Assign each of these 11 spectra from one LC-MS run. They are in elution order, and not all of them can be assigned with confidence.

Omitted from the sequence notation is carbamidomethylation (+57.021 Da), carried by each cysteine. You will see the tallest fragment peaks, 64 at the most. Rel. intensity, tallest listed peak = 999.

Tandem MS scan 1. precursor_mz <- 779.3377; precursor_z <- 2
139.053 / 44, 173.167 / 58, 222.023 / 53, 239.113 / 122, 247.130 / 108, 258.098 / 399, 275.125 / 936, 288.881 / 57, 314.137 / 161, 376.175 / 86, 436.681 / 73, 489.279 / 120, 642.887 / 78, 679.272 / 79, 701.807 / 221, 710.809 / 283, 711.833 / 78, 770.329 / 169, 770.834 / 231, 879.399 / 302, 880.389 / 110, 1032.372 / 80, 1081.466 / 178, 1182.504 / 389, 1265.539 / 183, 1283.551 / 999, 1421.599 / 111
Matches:
#1 HHTTSDCTESLNR - secure
PTMs: only the fixed ones; Intensity explained: 76%; Source protein: Visual pigment-like receptor peropsin (RRH, O14718); Position in protein: 218-230; Order not fixed by the main ion series: S5-D6, C7-E9, S10-R13
Fragment ions:
139.053 / 44 (unknown), 173.167 / 58 (unknown), 222.023 / 53 (unknown), 239.113 / 122 (HT internal), 247.130 / 108 (a2), 258.098 / 399 (unknown), 275.125 / 936 (b2), 288.881 / 57 (unknown), 314.137 / 161 (unknown), 376.175 / 86 (b3), 436.681 / 73 (unknown), 489.279 / 120 (y4), 642.887 / 78 (unknown), 679.272 / 79 (unknown), 701.807 / 221 (y12-H2O²⁺), 710.809 / 283 (y12²⁺), 711.833 / 78 (unknown), 770.329 / 169 (parent-H2O²⁺), 770.834 / 231 (parent-H2O²⁺ M+1), 879.399 / 302 (y7), 880.389 / 110 (unknown), 1032.372 / 80 (unknown), 1081.466 / 178 (y9), 1182.504 / 389 (y10), 1265.539 / 183 (y11-H2O), 1283.551 / 999 (y11), 1421.599 / 111 (unknown)

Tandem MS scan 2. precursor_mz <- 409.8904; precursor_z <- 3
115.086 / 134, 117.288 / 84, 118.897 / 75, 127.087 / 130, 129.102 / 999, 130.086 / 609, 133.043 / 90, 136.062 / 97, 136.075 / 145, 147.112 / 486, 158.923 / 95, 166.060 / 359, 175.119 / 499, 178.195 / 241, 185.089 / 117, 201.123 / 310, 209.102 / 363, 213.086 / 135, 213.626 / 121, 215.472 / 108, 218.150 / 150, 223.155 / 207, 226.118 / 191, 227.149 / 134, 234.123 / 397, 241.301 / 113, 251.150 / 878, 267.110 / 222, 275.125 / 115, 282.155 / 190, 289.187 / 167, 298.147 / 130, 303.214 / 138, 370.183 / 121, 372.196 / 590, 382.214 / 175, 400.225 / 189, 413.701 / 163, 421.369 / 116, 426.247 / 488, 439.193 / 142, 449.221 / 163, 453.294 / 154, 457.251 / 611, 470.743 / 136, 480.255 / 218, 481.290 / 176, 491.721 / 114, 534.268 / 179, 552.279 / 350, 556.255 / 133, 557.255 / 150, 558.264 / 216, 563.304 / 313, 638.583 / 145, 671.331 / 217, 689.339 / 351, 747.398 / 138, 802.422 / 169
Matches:
#1 LHETALHHAAK - secure
PTMs: none; Intensity explained: 46%; Source protein: Ankyrin repeat and SOCS box protein 13 (ASB13, Q8WXK3); Position in protein: 181-191; Order not fixed by the main ion series: E3-A5
Fragment ions:
115.086 / 134 (unknown), 117.288 / 84 (unknown), 118.897 / 75 (unknown), 127.087 / 130 (unknown), 129.102 / 999 (y1-H2O), 130.086 / 609 (y1-NH3), 133.043 / 90 (unknown), 136.062 / 97 (unknown), 136.075 / 145 (unknown), 147.112 / 486 (y1), 158.923 / 95 (unknown), 166.060 / 359 (unknown), 175.119 / 499 (unknown), 178.195 / 241 (unknown), 185.089 / 117 (unknown), 201.123 / 310 (y2-NH3), 209.102 / 363 (unknown), 213.086 / 135 (unknown), 213.626 / 121 (y4²⁺), 215.472 / 108 (unknown), 218.150 / 150 (y2), 223.155 / 207 (a2), 226.118 / 191 (unknown), 227.149 / 134 (unknown), 234.123 / 397 (unknown), 241.301 / 113 (unknown), 251.150 / 878 (b2), 267.110 / 222 (unknown), 275.125 / 115 (unknown), 282.155 / 190 (y5²⁺), 289.187 / 167 (y3), 298.147 / 130 (unknown), 303.214 / 138 (unknown), 370.183 / 121 (unknown), 372.196 / 590 (y10³⁺), 382.214 / 175 (unknown), 400.225 / 189 (unknown), 413.701 / 163 (unknown), 421.369 / 116 (unknown), 426.247 / 488 (y4), 439.193 / 142 (HETA internal), 449.221 / 163 (unknown), 453.294 / 154 (unknown), 457.251 / 611 (unknown), 470.743 / 136 (unknown), 480.255 / 218 (y9-H2O²⁺), 481.290 / 176 (unknown), 491.721 / 114 (unknown), 534.268 / 179 (b5-H2O), 552.279 / 350 (b5), 556.255 / 133 (unknown), 557.255 / 150 (unknown), 558.264 / 216 (unknown), 563.304 / 313 (y5), 638.583 / 145 (unknown), 671.331 / 217 (unknown), 689.339 / 351 (unknown), 747.398 / 138 (unknown), 802.422 / 169 (b7)

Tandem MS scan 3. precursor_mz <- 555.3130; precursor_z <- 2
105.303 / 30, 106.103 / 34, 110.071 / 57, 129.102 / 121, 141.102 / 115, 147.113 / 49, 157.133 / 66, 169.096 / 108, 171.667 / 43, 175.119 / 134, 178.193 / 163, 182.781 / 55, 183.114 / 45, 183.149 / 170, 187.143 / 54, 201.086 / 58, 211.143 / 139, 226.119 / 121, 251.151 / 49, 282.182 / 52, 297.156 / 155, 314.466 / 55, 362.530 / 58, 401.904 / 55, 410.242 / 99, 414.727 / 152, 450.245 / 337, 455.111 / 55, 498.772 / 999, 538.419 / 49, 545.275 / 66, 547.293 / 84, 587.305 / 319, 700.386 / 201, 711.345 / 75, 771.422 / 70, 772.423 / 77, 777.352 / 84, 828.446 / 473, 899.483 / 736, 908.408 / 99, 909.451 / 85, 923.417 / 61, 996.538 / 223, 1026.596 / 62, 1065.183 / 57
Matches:
#1 LPAGAIHFQR - secure
PTMs: none; Intensity explained: 73%; Source protein: Protein OS-9 (OS9, Q13438); Position in protein: 75-84; Order not fixed by the main ion series: F8-Q9
Fragment ions:
105.303 / 30 (unknown), 106.103 / 34 (unknown), 110.071 / 57 (H immonium), 129.102 / 121 (unknown), 141.102 / 115 (PA-CO internal), 147.113 / 49 (unknown), 157.133 / 66 (unknown), 169.096 / 108 (PA internal), 171.667 / 43 (unknown), 175.119 / 134 (y1), 178.193 / 163 (unknown), 182.781 / 55 (unknown), 183.114 / 45 (unknown), 183.149 / 170 (a2), 187.143 / 54 (unknown), 201.086 / 58 (unknown), 211.143 / 139 (b2), 226.119 / 121 (PAG internal), 251.151 / 49 (IH internal), 282.182 / 52 (b3), 297.156 / 155 (PAGA internal), 314.466 / 55 (unknown), 362.530 / 58 (unknown), 401.904 / 55 (unknown), 410.242 / 99 (b5), 414.727 / 152 (y7²⁺), 450.245 / 337 (y3), 455.111 / 55 (unknown), 498.772 / 999 (y9²⁺), 538.419 / 49 (unknown), 545.275 / 66 (unknown), 547.293 / 84 (unknown), 587.305 / 319 (y4), 700.386 / 201 (y5), 711.345 / 75 (unknown), 771.422 / 70 (y6), 772.423 / 77 (unknown), 777.352 / 84 (unknown), 828.446 / 473 (y7), 899.483 / 736 (y8), 908.408 / 99 (unknown), 909.451 / 85 (unknown), 923.417 / 61 (unknown), 996.538 / 223 (y9), 1026.596 / 62 (unknown), 1065.183 / 57 (unknown)

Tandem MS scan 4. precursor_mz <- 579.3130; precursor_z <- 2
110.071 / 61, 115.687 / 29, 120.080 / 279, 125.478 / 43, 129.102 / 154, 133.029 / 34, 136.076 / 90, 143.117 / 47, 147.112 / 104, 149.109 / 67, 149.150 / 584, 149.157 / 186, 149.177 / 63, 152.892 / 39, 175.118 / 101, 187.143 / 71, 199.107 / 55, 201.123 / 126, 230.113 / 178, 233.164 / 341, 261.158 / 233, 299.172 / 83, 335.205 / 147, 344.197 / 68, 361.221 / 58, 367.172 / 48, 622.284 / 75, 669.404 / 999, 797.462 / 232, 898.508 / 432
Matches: unknown

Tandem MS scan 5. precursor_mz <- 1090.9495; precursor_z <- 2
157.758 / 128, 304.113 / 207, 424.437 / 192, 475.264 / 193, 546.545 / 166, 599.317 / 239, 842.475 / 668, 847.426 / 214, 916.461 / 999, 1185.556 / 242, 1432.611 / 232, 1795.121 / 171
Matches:
#1 SSEVCADCSGPDPSWASVNR - probable
PTMs: only the fixed ones; Intensity explained: 51%; Source protein: ARF GTPase-activating protein GIT2 (GIT2, Q14161); Position in protein: 7-26; Order not fixed by the main ion series: S1-E3, V4-D7, C8-S9, G10-D12, P13-A16, S17-R20
Fragment ions:
157.758 / 128 (unknown), 304.113 / 207 (b3), 424.437 / 192 (unknown), 475.264 / 193 (y4), 546.545 / 166 (unknown), 599.317 / 239 (unknown), 842.475 / 668 (unknown), 847.426 / 214 (unknown), 916.461 / 999 (y8), 1185.556 / 242 (y11), 1432.611 / 232 (y13), 1795.121 / 171 (unknown)

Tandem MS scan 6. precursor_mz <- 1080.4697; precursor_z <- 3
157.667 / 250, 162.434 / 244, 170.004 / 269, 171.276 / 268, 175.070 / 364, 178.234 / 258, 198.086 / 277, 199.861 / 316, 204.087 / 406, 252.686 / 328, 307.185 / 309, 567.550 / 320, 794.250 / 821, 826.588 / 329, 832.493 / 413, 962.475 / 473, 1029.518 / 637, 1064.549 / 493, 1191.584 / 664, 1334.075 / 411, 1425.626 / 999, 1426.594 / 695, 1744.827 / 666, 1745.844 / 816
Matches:
#1 SSSQPSSCCSDPSKPGGNVEGATQSLAEQMR - uncertain
Fragment ions:
157.667 / 250 (unknown), 162.434 / 244 (unknown), 170.004 / 269 (unknown), 171.276 / 268 (unknown), 175.070 / 364 (b2), 178.234 / 258 (unknown), 198.086 / 277 (unknown), 199.861 / 316 (unknown), 204.087 / 406 (unknown), 252.686 / 328 (unknown), 307.185 / 309 (unknown), 567.550 / 320 (unknown), 794.250 / 821 (unknown), 826.588 / 329 (unknown), 832.493 / 413 (unknown), 962.475 / 473 (y8), 1029.518 / 637 (unknown), 1064.549 / 493 (unknown), 1191.584 / 664 (y11), 1334.075 / 411 (unknown), 1425.626 / 999 (y27²⁺), 1426.594 / 695 (unknown), 1744.827 / 666 (y17), 1745.844 / 816 (y17 M+1)

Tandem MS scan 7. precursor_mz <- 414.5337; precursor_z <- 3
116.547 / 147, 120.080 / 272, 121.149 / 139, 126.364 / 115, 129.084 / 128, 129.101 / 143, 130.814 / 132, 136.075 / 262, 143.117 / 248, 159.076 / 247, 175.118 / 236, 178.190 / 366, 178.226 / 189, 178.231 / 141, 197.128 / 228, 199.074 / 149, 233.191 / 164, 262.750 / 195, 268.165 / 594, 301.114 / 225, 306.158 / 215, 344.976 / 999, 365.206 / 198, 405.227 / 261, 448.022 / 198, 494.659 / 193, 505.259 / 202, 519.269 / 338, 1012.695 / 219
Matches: unassigned

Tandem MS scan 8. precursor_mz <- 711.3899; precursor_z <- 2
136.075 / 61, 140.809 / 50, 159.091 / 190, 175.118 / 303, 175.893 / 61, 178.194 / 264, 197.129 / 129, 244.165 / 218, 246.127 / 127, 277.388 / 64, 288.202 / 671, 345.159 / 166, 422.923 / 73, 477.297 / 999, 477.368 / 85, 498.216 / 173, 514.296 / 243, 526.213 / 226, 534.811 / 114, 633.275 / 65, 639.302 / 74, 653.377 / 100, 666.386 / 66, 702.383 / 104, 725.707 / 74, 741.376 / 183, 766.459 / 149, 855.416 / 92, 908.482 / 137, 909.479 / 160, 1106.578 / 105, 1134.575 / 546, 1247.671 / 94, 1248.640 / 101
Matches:
#1 [Gln->pyro-Glu]-QIEDGLLRPELR - secure
PTMs: cyclisation to pyroglutamate on the N-terminus; Intensity explained: 66%; Source protein: Electrogenic sodium bicarbonate cotransporter 4 (SLC4A5, Q9BY07); Position in protein: 194-205; Order not fixed by the main ion series: Q1-E3, L7-R8, P9-E10
Fragment ions:
136.075 / 61 (unknown), 140.809 / 50 (unknown), 159.091 / 190 (unknown), 175.118 / 303 (y1), 175.893 / 61 (unknown), 178.194 / 264 (unknown), 197.129 / 129 (a2), 244.165 / 218 (unknown), 246.127 / 127 (unknown), 277.388 / 64 (unknown), 288.202 / 671 (y2), 345.159 / 166 (unknown), 422.923 / 73 (unknown), 477.297 / 999 (y8²⁺), 477.368 / 85 (unknown), 498.216 / 173 (a5), 514.296 / 243 (y4), 526.213 / 226 (b5), 534.811 / 114 (y9²⁺), 633.275 / 65 (unknown), 639.302 / 74 (b6), 653.377 / 100 (y5-NH3), 666.386 / 66 (unknown), 702.383 / 104 (parent-H2O²⁺), 725.707 / 74 (unknown), 741.376 / 183 (unknown), 766.459 / 149 (y6-NH3), 855.416 / 92 (unknown), 908.482 / 137 (b8), 909.479 / 160 (unknown), 1106.578 / 105 (a10), 1134.575 / 546 (b10), 1247.671 / 94 (b11), 1248.640 / 101 (unknown)

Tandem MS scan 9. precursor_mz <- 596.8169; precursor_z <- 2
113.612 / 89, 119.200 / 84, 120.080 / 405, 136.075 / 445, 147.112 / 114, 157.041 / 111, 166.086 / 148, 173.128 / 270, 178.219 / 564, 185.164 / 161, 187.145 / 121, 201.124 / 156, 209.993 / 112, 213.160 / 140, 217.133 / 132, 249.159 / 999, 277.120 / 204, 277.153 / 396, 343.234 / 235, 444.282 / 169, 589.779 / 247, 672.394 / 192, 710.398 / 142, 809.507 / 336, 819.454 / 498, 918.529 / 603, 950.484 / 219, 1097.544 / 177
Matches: unidentified

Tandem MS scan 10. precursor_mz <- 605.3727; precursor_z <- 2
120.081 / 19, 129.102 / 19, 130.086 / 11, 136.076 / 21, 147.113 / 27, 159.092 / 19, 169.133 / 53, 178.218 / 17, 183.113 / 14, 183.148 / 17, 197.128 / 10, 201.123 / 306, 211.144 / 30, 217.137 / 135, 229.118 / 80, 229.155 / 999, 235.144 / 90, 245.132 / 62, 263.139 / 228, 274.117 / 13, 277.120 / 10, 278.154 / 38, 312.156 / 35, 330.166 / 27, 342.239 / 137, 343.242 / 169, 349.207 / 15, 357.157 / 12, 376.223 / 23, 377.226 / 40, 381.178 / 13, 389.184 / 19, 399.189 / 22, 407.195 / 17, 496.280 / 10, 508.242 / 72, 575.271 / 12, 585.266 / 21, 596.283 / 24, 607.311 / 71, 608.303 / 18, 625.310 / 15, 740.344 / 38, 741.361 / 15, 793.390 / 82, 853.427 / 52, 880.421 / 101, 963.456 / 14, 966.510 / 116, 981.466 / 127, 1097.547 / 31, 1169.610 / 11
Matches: not identified
Some peaks fit a peptide that may have been co-isolated: DLTSWVTEMK (2+, m/z 605.29): y1 (147.113), b2 (229.118), y2 (278.154), b3 (330.166), y3 (407.195), y4 (508.242), y5 (607.311), y6 (793.390), y7 (880.421), y8 (981.466)

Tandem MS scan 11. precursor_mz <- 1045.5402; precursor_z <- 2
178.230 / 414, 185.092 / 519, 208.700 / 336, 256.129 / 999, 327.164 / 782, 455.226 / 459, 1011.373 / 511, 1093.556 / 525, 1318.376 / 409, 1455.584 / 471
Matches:
#1 [Acetyl]-AAAAQLSLTQLSSGNPVYEK - probable
PTMs: acetylation on the N-terminus; Intensity explained: 61%; Source protein: Epidermal growth factor receptor substrate 15 (EPS15, P42566); Position in protein: 2-21; Order not fixed by the main ion series: A1-A2, L6-Q10, L11-K20
Fragment ions:
178.230 / 414 (unknown), 185.092 / 519 (b2), 208.700 / 336 (unknown), 256.129 / 999 (b3), 327.164 / 782 (b4), 455.226 / 459 (b5), 1011.373 / 511 (unknown), 1093.556 / 525 (y10), 1318.376 / 409 (unknown), 1455.584 / 471 (unknown)

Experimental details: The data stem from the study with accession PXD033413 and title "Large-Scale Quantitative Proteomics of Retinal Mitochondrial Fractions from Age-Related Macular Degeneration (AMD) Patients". Biological source: Homo sapiens. Sample details: material: retinal pigment epithelium, organelle-enriched fraction; clinical group: early AMD (Minnesota Grading System stage 2). Protein cleavage by trypsin. Acquisition was done on Orbitrap Fusion Lumos.